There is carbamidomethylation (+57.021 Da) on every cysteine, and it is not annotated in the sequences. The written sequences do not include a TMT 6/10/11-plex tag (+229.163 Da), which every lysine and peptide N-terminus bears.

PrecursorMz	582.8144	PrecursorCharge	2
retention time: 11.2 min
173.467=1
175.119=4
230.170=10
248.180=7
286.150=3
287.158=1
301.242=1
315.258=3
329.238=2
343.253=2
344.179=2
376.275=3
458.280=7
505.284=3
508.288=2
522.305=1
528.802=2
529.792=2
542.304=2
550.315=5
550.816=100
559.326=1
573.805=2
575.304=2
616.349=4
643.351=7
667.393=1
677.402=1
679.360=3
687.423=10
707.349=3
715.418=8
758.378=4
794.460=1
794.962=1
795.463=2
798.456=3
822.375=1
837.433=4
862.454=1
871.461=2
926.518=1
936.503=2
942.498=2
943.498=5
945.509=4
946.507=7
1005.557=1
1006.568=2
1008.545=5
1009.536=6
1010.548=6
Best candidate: IDTGVM[Oxidation]QR (near certain)
Theoretical neutral mass: 1163.6171 Da
Protein match: cAMP-dependent protein kinase regulatory subunit (CTHT_0052350, G0SDM9)
Protein's organism: Chaetomium thermophilum
Order taken from the database: none
Fragment annotation: precursor-CH4SO 2+ = 550.816, tag ion = 230.170, a5 = 687.423, b5 = 715.418, b2 = 458.280, y6-CH4SO = 643.351, y1 = 175.119, b4 = 616.349, y7-CH4SO = 758.378, y2-NH3 = 286.150, b6-CH4SO = 798.456, a1 = 315.258, y6 = 707.349, precursor-H2O 2+ = 573.805, y5-CH4SO = 542.304, b1 = 343.253, y7 = 822.375, b7-CH4SO = 926.518, b6 = 862.454, b3 = 559.326

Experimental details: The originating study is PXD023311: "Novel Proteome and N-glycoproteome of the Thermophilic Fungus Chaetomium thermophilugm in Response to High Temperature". Material from Thermochaetoides thermophila was analysed. The sample: strain: CGMCC 3.17990; material: mycelium; medium: CCM medium; time: 3 days growth; temperature: 30, 50 and 55 °C mixed in one TMT set; fraction: 18. Protease for the digest: trypsin. For these measurements the instrument was Q Exactive Plus and fragmentation was done by HCD.